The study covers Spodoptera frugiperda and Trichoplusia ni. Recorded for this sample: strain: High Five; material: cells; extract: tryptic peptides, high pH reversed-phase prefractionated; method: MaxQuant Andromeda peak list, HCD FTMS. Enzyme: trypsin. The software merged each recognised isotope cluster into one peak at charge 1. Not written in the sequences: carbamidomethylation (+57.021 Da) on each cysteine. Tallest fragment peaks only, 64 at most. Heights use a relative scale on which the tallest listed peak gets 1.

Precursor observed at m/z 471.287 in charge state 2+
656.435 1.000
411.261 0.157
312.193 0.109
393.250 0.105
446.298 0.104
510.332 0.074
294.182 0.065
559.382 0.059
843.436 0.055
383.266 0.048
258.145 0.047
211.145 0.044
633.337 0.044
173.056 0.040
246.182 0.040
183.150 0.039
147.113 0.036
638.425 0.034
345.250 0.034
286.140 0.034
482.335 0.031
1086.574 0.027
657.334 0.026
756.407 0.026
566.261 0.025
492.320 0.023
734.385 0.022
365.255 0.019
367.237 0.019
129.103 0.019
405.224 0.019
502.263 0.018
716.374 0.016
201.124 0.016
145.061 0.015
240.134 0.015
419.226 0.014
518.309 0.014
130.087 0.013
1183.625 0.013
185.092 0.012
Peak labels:
- y1, 147.113
- y2, 246.182
- y3, 345.250
- y4, 446.298
- y5, 559.382
- y6, 656.435
- b2, 173.056
- b3, 286.140
- y1-18, 129.103
- y1-17, 130.087
- y6-18, 638.425
- a2, 145.061
- a3, 258.145
- int. IP-28, 183.150
- int. TV, 201.124
- int. IP, 211.145
- int. PLT-18, 294.182
- int. PLT, 312.193
- int. PLTV, 411.261
- int. PLTVV, 510.332
What it could be:
1) DGIPLTVVK (prob. 0.99)
Mods: none | Formula: C43H76N10O13 | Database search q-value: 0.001 | Source protein: Probable arginine--tRNA ligase, cytoplasmic (LOC113497820, A0A7E5VYG1) | Protein positions: 394-402